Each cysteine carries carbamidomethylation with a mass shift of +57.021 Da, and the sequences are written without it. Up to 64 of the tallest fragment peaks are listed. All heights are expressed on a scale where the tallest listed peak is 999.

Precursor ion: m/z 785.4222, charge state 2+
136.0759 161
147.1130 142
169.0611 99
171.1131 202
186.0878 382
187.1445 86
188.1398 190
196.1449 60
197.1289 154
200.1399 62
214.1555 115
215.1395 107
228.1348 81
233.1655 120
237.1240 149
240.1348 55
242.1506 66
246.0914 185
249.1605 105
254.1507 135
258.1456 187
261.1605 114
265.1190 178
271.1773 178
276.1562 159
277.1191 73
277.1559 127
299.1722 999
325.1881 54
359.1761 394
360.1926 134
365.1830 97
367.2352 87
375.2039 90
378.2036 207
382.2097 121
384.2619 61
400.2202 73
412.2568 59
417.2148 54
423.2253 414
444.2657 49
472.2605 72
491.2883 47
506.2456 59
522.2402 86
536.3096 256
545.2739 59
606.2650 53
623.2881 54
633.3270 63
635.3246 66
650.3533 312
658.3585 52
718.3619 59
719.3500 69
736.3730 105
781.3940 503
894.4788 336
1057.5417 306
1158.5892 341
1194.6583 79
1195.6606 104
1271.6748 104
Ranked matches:
  IGQLTYIMNLFEK [99%]
Chemical formula: C73H116N16O20S
Error: +1.7 ppm
Bonds covered: 11 of 12
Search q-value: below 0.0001
Protein: Glycine--tRNA ligase beta subunit (glyS, Q8RH44)
Position in protein: 666-678
Order not shown by the fragments: I1-G2
Explained peaks: 147.1130 y1, 276.1562 y2, 423.2253 y3, 536.3096 y4, 650.3533 y5, 781.3940 y6, 894.4788 y7, 1057.5417 y8, 1158.5892 y9, 1271.6748 y10, 171.1131 b2, 299.1722 b3, 412.2568 b4, 258.1456 y2-H2O, 633.3270 y5-NH3, 658.3585 b6-H2O, 271.1773 a3, 384.2619 a4, 186.0878 int(GQ), 187.1445 int(LT-CO), 197.1289 int(LT-H2O), 200.1399 int(NL-CO), 214.1555 int(QL-CO), 215.1395 int(LT), 228.1348 int(NL), 233.1655 int(LF-CO), 237.1240 int(TY-CO), 242.1506 int(QL), 246.0914 int(MN), 249.1605 int(YI-CO), 261.1605 int(LF), 265.1190 int(TY), 277.1191 int(FE), 277.1559 int(YI), 359.1761 int(IMN), 360.1926 int(LTY-H2O), 375.2039 int(NLF), 378.2036 int(LTY), 400.2202 int(GQLT), 472.2605 int(IMNL), 491.2883 int(LTYI), 506.2456 int(MNLF), 522.2402 int(YIMN), 136.0759 Imm-Y

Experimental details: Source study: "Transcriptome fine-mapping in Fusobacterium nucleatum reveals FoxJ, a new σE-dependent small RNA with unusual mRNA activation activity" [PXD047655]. Species: Fusobacterium nucleatum subsp. nucleatum ATCC 23726. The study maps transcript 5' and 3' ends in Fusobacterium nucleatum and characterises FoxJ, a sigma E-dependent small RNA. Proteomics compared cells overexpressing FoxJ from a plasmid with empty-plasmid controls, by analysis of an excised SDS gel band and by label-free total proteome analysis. Sample details: strain: ATCC 23726; material: cells; genome: NZ_CP028109.1. Digestion of the proteins employed trypsin. Tandem mass spectra were obtained on Orbitrap Fusion by means of HCD fragmentation.